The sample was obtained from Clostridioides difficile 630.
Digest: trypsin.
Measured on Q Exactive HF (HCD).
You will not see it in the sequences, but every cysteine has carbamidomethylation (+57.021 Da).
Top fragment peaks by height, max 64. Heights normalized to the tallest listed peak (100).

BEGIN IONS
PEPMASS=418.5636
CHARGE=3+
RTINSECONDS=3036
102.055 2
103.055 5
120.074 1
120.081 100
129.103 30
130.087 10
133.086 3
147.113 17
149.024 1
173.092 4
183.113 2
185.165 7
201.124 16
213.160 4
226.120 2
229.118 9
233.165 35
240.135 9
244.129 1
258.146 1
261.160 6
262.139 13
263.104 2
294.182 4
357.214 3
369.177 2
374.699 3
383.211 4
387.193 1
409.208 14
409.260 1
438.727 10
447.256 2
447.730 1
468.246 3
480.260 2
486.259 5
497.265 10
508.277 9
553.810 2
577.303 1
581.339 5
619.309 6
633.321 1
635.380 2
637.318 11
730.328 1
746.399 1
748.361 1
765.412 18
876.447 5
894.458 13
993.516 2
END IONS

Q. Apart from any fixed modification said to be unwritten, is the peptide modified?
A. No modifications to list.

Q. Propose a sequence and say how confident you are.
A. FIVEKEVFDK
Match probability: 99%
Next best: none found

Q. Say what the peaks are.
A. 102.055: Imm-E | 120.081: Imm-F | 129.103: y1-H2O+ | 130.087: y1-NH3+ | 147.113: y1+ | 185.165: int IV-CO | 201.124: int VE-CO | 213.160: int IV | 229.118: int VE | 233.165: a2+ | 240.135: int EK-H2O | 244.129: y2-H2O+ | 258.146: int EK | 261.160: b2+ | 262.139: y2+ | 263.104: int FD | 357.214: int VEK | 374.699: y6-NH3++ | 383.211: y6++ | 409.208: y3+ | 438.727: y7-H2O++ | 447.730: y7++ | 497.265: y8++ | 508.277: y4+ | 553.810: y9++ | 619.309: y5-H2O+ | 637.318: y5+ | 746.399: b6+ | 765.412: y6+ | 876.447: y7-H2O+ | 894.458: y7+ | 993.516: y8+

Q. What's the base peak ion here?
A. It is Imm-F at m/z 120.081: the immonium ion of phenylalanine.

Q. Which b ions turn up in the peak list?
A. b2 and b6.

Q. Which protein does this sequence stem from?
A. Phenylalanyl-tRNA synthetase beta chain (CD630_17640, Q186X2), residues 3 to 12.

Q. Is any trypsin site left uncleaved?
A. Number missed: 1, directly after K5.